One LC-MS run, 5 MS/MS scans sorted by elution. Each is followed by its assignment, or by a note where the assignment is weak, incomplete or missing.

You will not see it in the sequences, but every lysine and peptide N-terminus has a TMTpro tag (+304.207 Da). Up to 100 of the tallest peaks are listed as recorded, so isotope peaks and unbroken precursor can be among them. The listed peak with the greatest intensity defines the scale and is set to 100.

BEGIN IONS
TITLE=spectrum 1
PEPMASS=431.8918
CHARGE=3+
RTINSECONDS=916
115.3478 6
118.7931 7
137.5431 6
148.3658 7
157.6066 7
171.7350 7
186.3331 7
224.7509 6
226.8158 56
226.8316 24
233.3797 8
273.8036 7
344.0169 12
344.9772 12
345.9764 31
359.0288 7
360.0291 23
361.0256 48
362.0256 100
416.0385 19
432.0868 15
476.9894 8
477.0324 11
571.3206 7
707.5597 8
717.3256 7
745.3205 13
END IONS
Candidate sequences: unknown
Measured neutral mass: 1292.654 Da

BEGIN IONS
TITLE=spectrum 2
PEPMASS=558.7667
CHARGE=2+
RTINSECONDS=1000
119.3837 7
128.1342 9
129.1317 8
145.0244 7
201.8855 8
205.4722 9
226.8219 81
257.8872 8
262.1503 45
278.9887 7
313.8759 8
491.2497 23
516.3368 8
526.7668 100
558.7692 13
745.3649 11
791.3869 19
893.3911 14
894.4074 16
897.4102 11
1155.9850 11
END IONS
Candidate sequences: none found
Measured neutral mass: 1115.519 Da

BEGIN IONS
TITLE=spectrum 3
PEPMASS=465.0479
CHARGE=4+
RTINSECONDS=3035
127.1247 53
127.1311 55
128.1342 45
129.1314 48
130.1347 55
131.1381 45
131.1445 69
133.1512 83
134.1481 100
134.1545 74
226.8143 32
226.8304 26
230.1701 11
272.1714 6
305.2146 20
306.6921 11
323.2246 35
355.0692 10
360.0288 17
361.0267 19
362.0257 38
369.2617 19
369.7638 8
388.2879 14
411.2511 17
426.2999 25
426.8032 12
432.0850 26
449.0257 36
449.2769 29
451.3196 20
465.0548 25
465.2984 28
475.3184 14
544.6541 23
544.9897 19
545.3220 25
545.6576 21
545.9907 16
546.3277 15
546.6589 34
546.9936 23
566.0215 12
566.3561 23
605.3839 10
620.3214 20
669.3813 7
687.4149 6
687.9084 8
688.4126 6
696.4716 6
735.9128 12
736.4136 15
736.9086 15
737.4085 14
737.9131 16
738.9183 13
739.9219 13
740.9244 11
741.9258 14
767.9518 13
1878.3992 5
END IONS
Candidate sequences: no confident match
Measured neutral mass: 1856.162 Da

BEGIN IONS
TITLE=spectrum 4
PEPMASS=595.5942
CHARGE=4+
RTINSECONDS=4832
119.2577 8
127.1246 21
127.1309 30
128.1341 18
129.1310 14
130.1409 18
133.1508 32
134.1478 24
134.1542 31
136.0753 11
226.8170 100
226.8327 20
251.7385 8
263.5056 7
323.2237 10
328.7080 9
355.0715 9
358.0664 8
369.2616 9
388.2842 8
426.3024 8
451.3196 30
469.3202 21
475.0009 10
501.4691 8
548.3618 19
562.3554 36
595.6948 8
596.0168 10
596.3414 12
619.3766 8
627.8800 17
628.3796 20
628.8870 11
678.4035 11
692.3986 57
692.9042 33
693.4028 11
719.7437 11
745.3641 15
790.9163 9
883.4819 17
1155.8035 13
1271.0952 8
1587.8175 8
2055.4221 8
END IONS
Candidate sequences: no peptide assigned
Measured neutral mass: 2378.348 Da

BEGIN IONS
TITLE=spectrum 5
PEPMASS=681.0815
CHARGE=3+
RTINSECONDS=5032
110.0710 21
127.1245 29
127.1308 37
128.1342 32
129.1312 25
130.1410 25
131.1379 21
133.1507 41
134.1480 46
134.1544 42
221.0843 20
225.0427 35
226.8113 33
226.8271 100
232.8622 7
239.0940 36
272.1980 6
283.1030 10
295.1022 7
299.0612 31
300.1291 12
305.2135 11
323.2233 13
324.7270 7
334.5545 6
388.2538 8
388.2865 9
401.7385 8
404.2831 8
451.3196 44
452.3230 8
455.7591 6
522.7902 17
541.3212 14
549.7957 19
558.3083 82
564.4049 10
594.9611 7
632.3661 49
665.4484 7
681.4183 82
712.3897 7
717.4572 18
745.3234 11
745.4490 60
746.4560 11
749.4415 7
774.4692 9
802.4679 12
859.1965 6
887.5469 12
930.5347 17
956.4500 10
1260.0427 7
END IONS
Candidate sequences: no confident match
Measured neutral mass: 2040.223 Da

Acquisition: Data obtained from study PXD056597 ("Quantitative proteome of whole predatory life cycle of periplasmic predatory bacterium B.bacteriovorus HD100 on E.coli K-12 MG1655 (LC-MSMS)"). This sample is of Bdellovibrio bacteriovorus HD100 origin. Conditions of this sample: strain: HD100 and K-12 MG1655; material: cell pellet; genotype: wild type; medium: Ca/HEPES buffer. Proteins were cut into peptides with trypsin. For these measurements the instrument was Orbitrap Fusion Lumos.